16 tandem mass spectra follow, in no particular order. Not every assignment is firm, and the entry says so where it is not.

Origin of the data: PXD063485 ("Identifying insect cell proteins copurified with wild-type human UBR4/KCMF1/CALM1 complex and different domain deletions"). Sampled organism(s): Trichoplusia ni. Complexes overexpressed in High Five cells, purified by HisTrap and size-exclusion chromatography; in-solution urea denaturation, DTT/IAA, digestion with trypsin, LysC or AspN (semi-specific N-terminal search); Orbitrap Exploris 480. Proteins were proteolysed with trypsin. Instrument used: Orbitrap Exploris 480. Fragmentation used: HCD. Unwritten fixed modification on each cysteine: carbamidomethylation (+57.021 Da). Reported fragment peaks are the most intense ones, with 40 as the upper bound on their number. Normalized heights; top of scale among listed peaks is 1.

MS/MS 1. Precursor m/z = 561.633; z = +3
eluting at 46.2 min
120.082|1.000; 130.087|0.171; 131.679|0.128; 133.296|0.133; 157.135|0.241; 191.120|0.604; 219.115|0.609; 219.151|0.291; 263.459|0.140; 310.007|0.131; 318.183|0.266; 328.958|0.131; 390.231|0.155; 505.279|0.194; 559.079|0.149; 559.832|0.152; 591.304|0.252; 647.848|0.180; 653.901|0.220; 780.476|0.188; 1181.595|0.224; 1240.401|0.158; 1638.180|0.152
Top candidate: AFVAIGDNN(+0.98)GHIGLGVK
Confidence: fair, 80%
Other possibilities: AFVAIGDN(+0.98)NGHIGLGVK - speculative, 10%
Localization is not certain.
Species: Trichoplusia ni
Ions assigned (top candidate): 120.082 immonium F, 130.087 y1-NH3, 191.120 a2, 219.115 b2, 318.183 b3, 505.279 y10^2+, 591.304 y12^2+, 647.848 y13^2+, 780.476 y8, 1181.595 y12

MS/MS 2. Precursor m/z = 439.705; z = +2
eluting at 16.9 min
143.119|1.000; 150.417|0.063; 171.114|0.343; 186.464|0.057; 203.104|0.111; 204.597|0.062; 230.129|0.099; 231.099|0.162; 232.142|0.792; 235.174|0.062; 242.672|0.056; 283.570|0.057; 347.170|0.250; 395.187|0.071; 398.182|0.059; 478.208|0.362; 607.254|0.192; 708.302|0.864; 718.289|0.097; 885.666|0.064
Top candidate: AVTEMN(+0.98)GR
Confidence: firm, 99%
Theoretical neutral mass: 877.3964 Da; Bond coverage: 5 of 7; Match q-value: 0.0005; Species: Trichoplusia ni
Ions assigned: 143.119 a2, 171.114 b2, 203.104 TE-CO internal, 231.099 TE internal, 232.142 y2, 347.170 y3, 395.187 y7-H2O^2+, 478.208 y4, 607.254 y5, 708.302 y6

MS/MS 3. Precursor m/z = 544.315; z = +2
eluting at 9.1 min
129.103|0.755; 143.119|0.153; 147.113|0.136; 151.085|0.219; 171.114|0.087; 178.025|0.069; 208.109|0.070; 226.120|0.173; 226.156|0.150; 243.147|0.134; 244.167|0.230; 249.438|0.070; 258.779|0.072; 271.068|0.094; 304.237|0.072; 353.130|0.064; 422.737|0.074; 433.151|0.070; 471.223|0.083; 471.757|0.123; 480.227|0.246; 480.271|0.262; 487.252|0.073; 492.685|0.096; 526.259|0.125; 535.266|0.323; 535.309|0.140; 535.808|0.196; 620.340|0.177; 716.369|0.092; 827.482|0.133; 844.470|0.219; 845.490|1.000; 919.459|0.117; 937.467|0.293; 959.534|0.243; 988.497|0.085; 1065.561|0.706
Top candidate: KNPKPEKPK with a sodium ion in place of a proton (+21.982 Da); the site is not settled
Confidence: good, 90%
Species: Trichoplusia ni
Ions assigned: 129.103 y1-H2O, 147.113 y1, 226.120 b2-NH3, 226.156 y2-H2O, 243.147 b2, 244.167 y2, 422.737 b7^2+, 471.757 y8-NH3^2+, 480.271 y8^2+, 535.309 parent-H2O^2+, 535.808 parent-NH3^2+, 620.340 y5, 716.369 b6, 827.482 y7-H2O, 844.470 b7, 845.490 y7, 959.534 y8

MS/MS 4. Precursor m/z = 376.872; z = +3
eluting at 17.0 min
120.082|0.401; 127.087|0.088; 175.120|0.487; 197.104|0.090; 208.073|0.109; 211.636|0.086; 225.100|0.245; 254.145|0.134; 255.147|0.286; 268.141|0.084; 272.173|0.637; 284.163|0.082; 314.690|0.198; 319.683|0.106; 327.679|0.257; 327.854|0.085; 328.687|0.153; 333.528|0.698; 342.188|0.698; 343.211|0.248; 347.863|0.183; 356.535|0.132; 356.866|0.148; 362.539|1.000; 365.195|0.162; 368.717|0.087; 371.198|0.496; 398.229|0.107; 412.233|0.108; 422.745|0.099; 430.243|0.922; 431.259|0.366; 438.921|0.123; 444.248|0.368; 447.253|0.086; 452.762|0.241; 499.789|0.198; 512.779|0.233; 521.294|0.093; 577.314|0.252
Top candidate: SHRK(+43.01)FSAPR
Confidence: good, 85%
Other possibilities: anything else - speculative, 15%
Theoretical neutral mass: 1127.5948 Da; Bond coverage: 7 of 8; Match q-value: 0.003; Species: Trichoplusia ni
Ions assigned: 120.082 immonium F, 175.120 y1, 197.104 a2, 225.100 b2, 255.147 y2-NH3, 268.141 b4-NH3^2+, 272.173 y2, 343.211 y3, 347.863 y8^3+, 371.198 parent-NH3^3+, 412.233 y4-H2O, 430.243 y4, 444.248 y7-NH3^2+, 452.762 y7^2+, 512.779 y8-NH3^2+, 521.294 y8^2+, 577.314 y5

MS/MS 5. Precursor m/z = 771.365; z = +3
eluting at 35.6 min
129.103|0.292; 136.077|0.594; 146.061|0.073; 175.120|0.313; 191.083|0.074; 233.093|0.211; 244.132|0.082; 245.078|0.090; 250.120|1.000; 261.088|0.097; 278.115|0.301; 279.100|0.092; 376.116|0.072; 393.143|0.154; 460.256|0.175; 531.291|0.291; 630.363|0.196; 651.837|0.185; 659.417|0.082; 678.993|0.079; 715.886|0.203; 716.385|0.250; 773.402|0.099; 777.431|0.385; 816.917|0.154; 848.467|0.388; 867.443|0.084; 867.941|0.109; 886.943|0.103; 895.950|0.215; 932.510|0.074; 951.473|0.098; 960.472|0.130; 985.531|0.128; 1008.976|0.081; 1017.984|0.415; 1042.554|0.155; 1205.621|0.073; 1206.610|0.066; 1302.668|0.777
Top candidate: NYDEGTSDKPYGHAFVAGIDR
Confidence: good, 90%
Theoretical neutral mass: 2311.0505 Da; Bond coverage: 17 of 20; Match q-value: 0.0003; Species: Trichoplusia ni
Ions assigned: 136.077 immonium Y, 175.120 y1, 244.132 DK internal, 245.078 DE internal, 250.120 a2, 261.088 b2-NH3, 278.115 b2, 279.100 YD internal, 376.116 b3-NH3, 393.143 b3, 460.256 y4, 531.291 y5, 630.363 y6, 651.837 y12^2+, 678.993 y19^3+, 715.886 y13^2+, 716.385 y13^2+ iso1, 773.402 y14^2+, 777.431 y7, 816.917 y15^2+, 848.467 y8, 867.443 y16^2+, 867.941 y16^2+ iso1, 886.943 y17-H2O^2+, 895.950 y17^2+, 951.473 y18-H2O^2+, 960.472 y18^2+, 985.531 y9, 1008.976 y19-H2O^2+, 1017.984 y19^2+, 1042.554 y10, 1205.621 y11, 1302.668 y12

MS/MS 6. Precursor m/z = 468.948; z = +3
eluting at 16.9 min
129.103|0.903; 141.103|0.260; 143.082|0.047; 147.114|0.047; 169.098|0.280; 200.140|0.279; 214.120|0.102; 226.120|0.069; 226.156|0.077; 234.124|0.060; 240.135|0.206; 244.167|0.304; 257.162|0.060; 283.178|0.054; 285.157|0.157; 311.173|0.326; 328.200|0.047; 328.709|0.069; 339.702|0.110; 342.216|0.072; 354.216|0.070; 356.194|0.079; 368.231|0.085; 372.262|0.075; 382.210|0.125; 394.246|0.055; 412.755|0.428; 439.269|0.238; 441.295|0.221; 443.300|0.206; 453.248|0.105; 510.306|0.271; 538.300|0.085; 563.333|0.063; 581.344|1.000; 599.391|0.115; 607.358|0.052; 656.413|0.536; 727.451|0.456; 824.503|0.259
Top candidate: AAKPAAAPAGGVAKPK
Confidence: firm, 99%
Theoretical neutral mass: 1403.8249 Da; Bond coverage: 12 of 15; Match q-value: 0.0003; Species: Trichoplusia ni; Termini: one end was not made by the enzyme
Ions assigned: 129.103 y1-H2O, 141.103 PA-CO internal, 143.082 b2, 147.114 y1, 169.098 PA internal, 200.140 AK internal, 214.120 AAA internal, 226.120 PAG internal, 226.156 y2-H2O, 240.135 PAA internal, 244.167 y2, 285.157 AGGV internal, 311.173 PAAA internal, 328.709 y7^2+, 339.702 b8^2+, 368.231 b4, 372.262 y3, 382.210 PAGGV internal, 412.755 y9^2+, 439.269 b5, 443.300 y4, 453.248 PAGGVA internal, 510.306 b6, 563.333 b7-H2O, 581.344 b7, 599.391 y6, 656.413 y7, 727.451 y8, 824.503 y9

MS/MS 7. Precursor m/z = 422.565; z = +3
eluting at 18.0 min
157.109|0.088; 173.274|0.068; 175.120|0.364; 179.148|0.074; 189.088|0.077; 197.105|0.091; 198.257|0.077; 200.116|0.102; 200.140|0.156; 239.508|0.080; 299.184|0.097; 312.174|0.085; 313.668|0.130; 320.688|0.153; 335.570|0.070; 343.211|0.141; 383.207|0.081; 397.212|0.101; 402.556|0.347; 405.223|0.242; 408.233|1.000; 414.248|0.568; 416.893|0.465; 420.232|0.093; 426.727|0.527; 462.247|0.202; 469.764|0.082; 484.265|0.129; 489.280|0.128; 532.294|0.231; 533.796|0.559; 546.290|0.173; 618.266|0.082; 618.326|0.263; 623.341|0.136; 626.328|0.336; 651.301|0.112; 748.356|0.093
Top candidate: (+43.01)-RGAVGRPDAPAR
Confidence: good, 85%
Other possibilities: anything else - speculative, 15%
Theoretical neutral mass: 1264.6749 Da; Bond coverage: 8 of 11; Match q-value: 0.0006; Species: Trichoplusia ni
Ions assigned: 157.109 y1-H2O, 175.120 y1, 200.116 b1, 312.174 b6-NH3^2+, 313.668 y6^2+, 320.688 b6^2+, 343.211 y3, 383.207 y7-NH3^2+, 414.248 y4, 416.893 parent-NH3^3+, 420.232 y8^2+, 426.727 b8^2+, 462.247 b9^2+, 469.764 y9^2+, 484.265 b5, 533.796 y11^2+, 546.290 b11^2+, 623.341 b6-NH3, 626.328 y6

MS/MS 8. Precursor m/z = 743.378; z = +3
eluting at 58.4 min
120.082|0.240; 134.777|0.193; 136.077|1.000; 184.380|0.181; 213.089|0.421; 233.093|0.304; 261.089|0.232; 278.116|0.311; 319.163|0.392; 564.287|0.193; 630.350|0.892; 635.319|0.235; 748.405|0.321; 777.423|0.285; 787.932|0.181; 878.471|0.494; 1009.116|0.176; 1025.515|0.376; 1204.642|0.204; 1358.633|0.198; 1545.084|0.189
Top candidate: YNPESHLALPDITFPTLN(+0.98)GK
Confidence: fair, 80%
Other possibilities: anything else - speculative, 20%
Ions assigned: 120.082 immonium F, 136.077 immonium Y, 213.089 PD internal, 261.089 b2-NH3, 278.116 b2, 319.163 y3, 564.287 PESHL internal, 630.350 y6, 635.319 PESHLA internal, 777.423 y7, 878.471 y8, 1025.515 b9

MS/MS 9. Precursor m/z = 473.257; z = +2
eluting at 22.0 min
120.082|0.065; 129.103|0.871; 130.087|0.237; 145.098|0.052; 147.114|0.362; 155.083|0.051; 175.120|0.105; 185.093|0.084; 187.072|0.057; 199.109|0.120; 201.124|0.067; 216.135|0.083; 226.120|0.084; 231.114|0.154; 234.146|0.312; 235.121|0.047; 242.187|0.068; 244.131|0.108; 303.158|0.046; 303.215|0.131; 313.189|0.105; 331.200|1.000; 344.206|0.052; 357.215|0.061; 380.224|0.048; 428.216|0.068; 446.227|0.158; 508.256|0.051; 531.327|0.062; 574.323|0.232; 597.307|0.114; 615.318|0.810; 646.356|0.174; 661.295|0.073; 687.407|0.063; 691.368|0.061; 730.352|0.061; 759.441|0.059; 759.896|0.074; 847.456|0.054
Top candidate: (-18.01)-EFIKDPSK
Confidence: fair, 75%
Other possibilities: anything else - speculative, 25%
Ions assigned: 120.082 immonium F, 129.103 y1-H2O, 130.087 y1-NH3, 147.114 y1, 185.093 PS internal, 216.135 y2-H2O, 231.114 a2, 234.146 y2, 242.187 IK internal, 244.131 KD internal, 313.189 y3-H2O, 331.200 y3, 344.206 y6^2+, 357.215 IKD internal, 428.216 y4-H2O, 446.227 y4, 574.323 y5, 597.307 b5-H2O, 615.318 b5, 687.407 y6

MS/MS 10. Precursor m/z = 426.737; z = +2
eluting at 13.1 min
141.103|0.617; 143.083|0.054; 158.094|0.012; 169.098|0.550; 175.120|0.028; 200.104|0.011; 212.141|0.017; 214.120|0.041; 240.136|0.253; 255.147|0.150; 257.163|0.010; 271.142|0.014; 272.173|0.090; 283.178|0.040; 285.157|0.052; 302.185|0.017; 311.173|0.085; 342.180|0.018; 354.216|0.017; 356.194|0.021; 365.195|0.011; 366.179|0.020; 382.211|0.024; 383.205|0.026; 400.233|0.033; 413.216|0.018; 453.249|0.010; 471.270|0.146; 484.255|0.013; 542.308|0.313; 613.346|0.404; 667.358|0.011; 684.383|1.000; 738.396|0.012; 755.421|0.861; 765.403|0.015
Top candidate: PAAAAAQPR
Confidence: firm, 99%
Theoretical neutral mass: 851.4613 Da; Bond coverage: 8 of 8; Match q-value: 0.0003; Species: Trichoplusia ni
Ions assigned: 141.103 a2, 143.083 AA internal, 158.094 y1-NH3, 169.098 b2, 175.120 y1, 200.104 AQ internal, 212.141 a3, 214.120 AAA internal, 240.136 b3, 255.147 y2-NH3, 271.142 AAQ internal, 272.173 y2, 283.178 a4, 285.157 AAAA internal, 311.173 b4, 342.180 AAAQ internal, 354.216 a5, 382.211 b5, 383.205 y3-NH3, 400.233 y3, 453.249 b6, 471.270 y4, 542.308 y5, 613.346 y6, 667.358 y7-NH3, 684.383 y7, 738.396 y8-NH3, 755.421 y8

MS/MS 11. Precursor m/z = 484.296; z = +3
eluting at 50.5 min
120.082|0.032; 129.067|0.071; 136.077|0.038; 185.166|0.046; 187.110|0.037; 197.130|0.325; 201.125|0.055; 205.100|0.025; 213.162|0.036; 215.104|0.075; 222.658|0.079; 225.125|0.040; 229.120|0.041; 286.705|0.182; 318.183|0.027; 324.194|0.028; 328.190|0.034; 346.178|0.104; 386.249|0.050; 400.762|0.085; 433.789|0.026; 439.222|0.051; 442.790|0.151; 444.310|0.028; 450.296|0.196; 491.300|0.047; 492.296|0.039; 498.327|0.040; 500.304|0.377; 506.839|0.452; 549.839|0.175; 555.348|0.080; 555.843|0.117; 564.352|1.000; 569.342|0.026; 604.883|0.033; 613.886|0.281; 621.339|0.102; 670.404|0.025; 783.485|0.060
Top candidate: (-18.01)-EIVDLVLDRIRK
Confidence: fair, 75%
Other possibilities: anything else - speculative, 25%
Ions assigned: 185.166 IV-CO internal, 187.110 VD-CO internal, 197.130 a2, 201.125 DL-CO internal, 213.162 IV internal, 215.104 VD internal, 225.125 b2, 229.120 DL internal, 286.705 y4^2+, 324.194 b3, 328.190 IVD internal, 400.762 y6^2+, 439.222 b4, 450.296 y7^2+, 498.327 y8-NH3^2+, 506.839 y8^2+, 555.348 y9-H2O^2+, 555.843 y9-NH3^2+, 564.352 y9^2+, 604.883 y10-H2O^2+, 613.886 y10^2+, 670.404 y5-NH3, 783.485 y6-NH3

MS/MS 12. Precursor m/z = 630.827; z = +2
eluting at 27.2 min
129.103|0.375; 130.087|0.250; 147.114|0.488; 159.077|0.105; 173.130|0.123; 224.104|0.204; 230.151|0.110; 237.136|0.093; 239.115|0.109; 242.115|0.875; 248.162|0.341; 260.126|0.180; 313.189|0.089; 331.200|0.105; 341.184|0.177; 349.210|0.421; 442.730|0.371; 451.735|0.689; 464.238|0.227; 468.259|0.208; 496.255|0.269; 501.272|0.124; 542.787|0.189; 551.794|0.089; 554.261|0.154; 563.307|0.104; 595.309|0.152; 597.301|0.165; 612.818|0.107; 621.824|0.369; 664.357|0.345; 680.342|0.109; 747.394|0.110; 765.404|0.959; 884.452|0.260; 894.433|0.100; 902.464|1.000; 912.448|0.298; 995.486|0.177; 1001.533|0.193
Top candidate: ASTVHTTVDTTK
Confidence: firm, 99%
Theoretical neutral mass: 1259.6357 Da; Bond coverage: 11 of 11; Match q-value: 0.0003; Species: Trichoplusia ni; Termini: one end was not made by the enzyme
Ions assigned: 129.103 y1-H2O, 130.087 y1-NH3, 147.114 y1, 159.077 b2, 230.151 y2-H2O, 237.136 VH internal, 239.115 HT internal, 242.115 b3-H2O, 248.162 y2, 260.126 b3, 331.200 y3-H2O, 341.184 b4-H2O, 349.210 y3, 442.730 y8-H2O^2+, 451.735 y8^2+, 464.238 y4, 468.259 a5, 496.255 b5, 501.272 y9^2+, 542.787 y10-H2O^2+, 551.794 y10^2+, 563.307 y5, 595.309 y11^2+, 597.301 b6, 621.824 parent-H2O^2+, 664.357 y6, 680.342 b7-H2O, 747.394 y7-H2O, 765.404 y7, 884.452 y8-H2O, 894.433 b9-H2O, 902.464 y8, 912.448 b9, 995.486 b10-H2O, 1001.533 y9

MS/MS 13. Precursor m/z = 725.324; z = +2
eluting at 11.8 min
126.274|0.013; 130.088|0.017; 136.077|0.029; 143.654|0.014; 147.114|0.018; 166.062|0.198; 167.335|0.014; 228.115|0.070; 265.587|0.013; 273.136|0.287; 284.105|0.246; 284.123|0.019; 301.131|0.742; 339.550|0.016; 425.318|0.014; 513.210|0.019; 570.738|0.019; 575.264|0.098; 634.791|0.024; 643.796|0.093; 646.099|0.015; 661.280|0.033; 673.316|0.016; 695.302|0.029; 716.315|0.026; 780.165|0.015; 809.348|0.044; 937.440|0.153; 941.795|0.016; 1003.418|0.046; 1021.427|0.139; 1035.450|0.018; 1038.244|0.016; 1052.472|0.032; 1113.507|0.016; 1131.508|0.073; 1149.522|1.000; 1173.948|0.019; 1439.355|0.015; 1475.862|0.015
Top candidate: YHPDKNPNEGEK with a sodium ion in place of a proton (+21.982 Da); the site is not settled
Confidence: good, 90%
Species: Trichoplusia ni
Ions assigned: 130.088 y1-NH3, 136.077 immonium Y, 147.114 y1, 273.136 a2, 301.131 b2, 513.210 b4, 575.264 y10^2+, 634.791 y11-H2O^2+, 643.796 y11^2+, 695.302 y6, 716.315 parent-H2O^2+, 809.348 y7, 937.440 y8, 1035.450 y9-NH3, 1052.472 y9, 1131.508 y10-H2O, 1149.522 y10

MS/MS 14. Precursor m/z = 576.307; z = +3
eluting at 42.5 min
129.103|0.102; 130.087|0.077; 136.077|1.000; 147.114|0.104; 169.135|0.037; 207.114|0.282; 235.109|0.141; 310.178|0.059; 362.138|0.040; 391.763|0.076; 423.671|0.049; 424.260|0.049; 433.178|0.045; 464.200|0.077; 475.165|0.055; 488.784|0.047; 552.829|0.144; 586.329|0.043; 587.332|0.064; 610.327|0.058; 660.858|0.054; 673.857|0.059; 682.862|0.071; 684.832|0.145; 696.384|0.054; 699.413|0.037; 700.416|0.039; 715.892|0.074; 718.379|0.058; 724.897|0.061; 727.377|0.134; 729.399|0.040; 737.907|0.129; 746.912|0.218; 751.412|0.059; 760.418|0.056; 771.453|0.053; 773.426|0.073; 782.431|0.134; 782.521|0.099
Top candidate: YATATDGKVPVINIVK and a calcium ion in place of two protons (+37.947 Da), position not fixed by the fragments
Confidence: good, 90%
Species: Trichoplusia ni
Ions assigned: 129.103 y1-H2O, 130.087 y1-NH3, 136.077 immonium Y, 147.114 y1, 207.114 a2, 235.109 b2, 391.763 y7^2+, 423.671 b8^2+, 424.260 PVIN internal, 464.200 b9-H2O^2+, 684.832 b13^2+, 696.384 y13^2+, 737.907 y14-H2O^2+, 746.912 y14^2+, 773.426 y15-H2O^2+, 782.431 y15^2+, 782.521 y7

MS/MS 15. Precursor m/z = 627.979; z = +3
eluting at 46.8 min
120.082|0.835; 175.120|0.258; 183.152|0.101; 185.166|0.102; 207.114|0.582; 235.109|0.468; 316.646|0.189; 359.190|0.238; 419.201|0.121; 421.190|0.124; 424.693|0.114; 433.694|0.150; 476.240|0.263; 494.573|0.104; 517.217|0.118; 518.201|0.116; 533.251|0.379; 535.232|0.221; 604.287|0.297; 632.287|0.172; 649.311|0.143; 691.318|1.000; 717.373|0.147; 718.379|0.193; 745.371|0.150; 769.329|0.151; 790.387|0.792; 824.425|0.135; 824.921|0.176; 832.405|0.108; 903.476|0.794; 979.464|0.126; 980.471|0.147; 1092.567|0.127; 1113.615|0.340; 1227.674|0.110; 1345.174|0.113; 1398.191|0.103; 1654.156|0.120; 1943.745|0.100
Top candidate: FSPN(+0.98)HANPIIVSAGWDR
Confidence: good, 95%
Theoretical neutral mass: 1880.9169 Da; Bond coverage: 11 of 16; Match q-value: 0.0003; Species: Trichoplusia ni
Ions assigned: 120.082 immonium F, 175.120 y1, 207.114 a2, 235.109 b2, 424.693 b8-H2O^2+, 433.694 b8^2+, 533.251 y4, 535.232 PN(+0.98)HAN internal, 604.287 y5, 691.318 y6, 718.379 y13^2+, 769.329 b7, 790.387 y7, 824.425 y15^2+, 824.921 y15^2+ iso1, 903.476 y8, 979.464 b9, 980.471 b9 iso1, 1092.567 b10, 1113.615 y10, 1227.674 y11

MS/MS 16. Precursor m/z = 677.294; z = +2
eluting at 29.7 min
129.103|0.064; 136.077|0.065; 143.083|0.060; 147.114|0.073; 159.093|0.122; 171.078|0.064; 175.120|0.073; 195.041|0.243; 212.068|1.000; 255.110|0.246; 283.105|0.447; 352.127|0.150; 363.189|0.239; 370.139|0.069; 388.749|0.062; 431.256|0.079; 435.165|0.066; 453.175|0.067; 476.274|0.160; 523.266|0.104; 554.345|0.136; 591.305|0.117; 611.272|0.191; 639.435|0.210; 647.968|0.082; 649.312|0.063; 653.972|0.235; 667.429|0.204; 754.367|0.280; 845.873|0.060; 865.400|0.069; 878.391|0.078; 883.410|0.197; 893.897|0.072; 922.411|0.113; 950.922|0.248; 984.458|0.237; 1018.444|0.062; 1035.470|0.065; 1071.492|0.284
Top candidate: N(-17.03)NASTEYDLSEK
Confidence: speculative, 35%
Other possibilities: NN(-17.03)ASTEYDLSEK - speculative, 35%; anything else - speculative, 30%
Localization is not certain.
Ions assigned (top candidate): 129.103 y1-H2O, 136.077 immonium Y, 147.114 y1, 195.041 b2-NH3, 212.068 b2, 255.110 a3, 283.105 b3, 352.127 b4-H2O, 363.189 y3, 370.139 b4, 453.175 b5-H2O, 476.274 y4, 591.305 y5, 754.367 y6, 865.400 y7-H2O, 883.410 y7, 984.458 y8, 1071.492 y9